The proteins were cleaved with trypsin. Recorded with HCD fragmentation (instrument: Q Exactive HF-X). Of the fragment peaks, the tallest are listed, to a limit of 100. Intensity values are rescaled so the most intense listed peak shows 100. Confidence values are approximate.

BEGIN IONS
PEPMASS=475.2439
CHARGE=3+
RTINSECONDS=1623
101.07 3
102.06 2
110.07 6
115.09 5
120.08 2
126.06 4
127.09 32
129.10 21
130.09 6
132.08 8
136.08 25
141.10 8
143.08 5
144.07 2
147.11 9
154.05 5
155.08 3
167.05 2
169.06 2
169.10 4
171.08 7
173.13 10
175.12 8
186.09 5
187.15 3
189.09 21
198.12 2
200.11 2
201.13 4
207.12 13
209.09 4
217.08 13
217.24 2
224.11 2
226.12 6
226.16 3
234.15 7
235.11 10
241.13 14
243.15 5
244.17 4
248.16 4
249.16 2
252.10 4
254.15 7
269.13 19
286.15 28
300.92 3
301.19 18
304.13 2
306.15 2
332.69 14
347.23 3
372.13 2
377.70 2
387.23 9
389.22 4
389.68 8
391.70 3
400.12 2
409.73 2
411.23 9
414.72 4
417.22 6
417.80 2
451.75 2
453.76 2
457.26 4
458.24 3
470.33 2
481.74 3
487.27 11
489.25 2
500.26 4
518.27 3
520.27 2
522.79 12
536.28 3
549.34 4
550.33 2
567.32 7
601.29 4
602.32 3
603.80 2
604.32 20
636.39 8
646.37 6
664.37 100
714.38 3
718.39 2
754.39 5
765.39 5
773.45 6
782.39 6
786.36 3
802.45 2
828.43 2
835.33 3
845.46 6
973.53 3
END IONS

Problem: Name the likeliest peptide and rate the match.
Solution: SEYAAEHGYIKR (99%)

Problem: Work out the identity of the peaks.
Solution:
102.06: imm(E)
110.07: imm(H)
136.08: imm(Y)
175.12: y1
189.09: a2
217.08: b2
306.15: internal YAA
387.23: y6^2
451.75: y7^2
487.27: y8^2
522.79: y9^2
604.32: y10^2
636.39: y5
773.45: y6
973.53: y8

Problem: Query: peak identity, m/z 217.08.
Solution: Peak m/z 217.08 -> b2: the first 2 residues (SE), charge 1+.

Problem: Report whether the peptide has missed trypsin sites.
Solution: Missed cleavages: 1; C-terminal to K11.